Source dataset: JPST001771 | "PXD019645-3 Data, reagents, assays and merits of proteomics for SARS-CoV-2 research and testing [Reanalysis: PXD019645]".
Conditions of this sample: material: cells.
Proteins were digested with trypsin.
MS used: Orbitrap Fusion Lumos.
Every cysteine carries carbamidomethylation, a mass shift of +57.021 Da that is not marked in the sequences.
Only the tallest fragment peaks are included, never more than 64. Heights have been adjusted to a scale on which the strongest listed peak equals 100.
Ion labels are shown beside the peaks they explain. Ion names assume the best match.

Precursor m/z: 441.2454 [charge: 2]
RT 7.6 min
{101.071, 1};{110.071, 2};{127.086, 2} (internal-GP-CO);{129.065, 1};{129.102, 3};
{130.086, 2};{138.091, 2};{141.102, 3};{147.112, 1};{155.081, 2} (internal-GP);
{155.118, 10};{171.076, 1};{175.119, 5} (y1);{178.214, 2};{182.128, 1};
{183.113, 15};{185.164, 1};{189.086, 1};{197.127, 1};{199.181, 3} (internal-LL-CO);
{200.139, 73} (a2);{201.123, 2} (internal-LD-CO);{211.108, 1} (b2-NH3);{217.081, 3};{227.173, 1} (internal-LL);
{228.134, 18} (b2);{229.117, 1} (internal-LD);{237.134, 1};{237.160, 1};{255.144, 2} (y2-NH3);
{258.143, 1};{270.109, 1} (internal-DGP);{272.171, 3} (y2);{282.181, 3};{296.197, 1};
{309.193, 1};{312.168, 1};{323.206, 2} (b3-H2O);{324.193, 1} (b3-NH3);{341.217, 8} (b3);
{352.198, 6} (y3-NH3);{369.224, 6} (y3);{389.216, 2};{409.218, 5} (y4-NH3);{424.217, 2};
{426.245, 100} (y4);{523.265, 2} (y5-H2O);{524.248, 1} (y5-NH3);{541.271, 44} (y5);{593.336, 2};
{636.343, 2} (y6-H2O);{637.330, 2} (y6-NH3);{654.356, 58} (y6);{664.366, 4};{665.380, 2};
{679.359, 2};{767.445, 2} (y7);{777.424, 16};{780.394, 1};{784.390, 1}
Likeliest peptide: NLLDGPPR
Assignment confidence: 0.99
Alternatives: none found
Modifications: none | Cleavages seen: 7 of 7 | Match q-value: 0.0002 | Neutral mass: 880.476 Da | Order taken from the database: none